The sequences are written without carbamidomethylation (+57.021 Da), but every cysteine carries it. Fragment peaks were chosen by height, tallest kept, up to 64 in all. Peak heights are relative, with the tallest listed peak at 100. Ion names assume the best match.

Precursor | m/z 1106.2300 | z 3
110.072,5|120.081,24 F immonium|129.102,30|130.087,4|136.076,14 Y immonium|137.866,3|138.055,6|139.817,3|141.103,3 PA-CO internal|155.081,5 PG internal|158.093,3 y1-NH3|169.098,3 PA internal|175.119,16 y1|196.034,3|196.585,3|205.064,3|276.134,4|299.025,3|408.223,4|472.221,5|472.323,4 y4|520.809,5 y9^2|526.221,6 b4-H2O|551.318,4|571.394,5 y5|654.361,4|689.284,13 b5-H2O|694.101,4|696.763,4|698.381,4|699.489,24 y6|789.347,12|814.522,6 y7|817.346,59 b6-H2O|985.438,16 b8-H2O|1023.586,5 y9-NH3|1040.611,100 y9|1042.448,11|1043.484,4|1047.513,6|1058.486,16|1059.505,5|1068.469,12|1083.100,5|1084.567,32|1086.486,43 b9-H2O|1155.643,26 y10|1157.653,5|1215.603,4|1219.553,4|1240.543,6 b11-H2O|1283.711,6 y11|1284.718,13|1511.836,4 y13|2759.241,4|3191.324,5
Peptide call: Q[Deamidated]REEYQPATPGLGMFVEVKDPEDKVILAR, favoured or QREEYQPATPGLGMFVEVKDPEDKVILAR at M+1, outside chance or QREEYQ[Deamidated]PATPGLGMFVEVKDPEDKVILAR, outside chance
Protein: Transmembrane emp24 domain-containing protein 9 (TMED9, Q9BVK6); Location: 72-100; Species: Homo sapiens; Observed mass: 3315.668 Da

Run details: The sample was obtained from Homo sapiens. The sample: material: primary fibroblasts; treatment: interleukin 1-beta; extract: cytoplasmic fraction; method: Q Exactive, data-dependent, label-free. Proteins were digested with trypsin. The fragments were produced by HCD.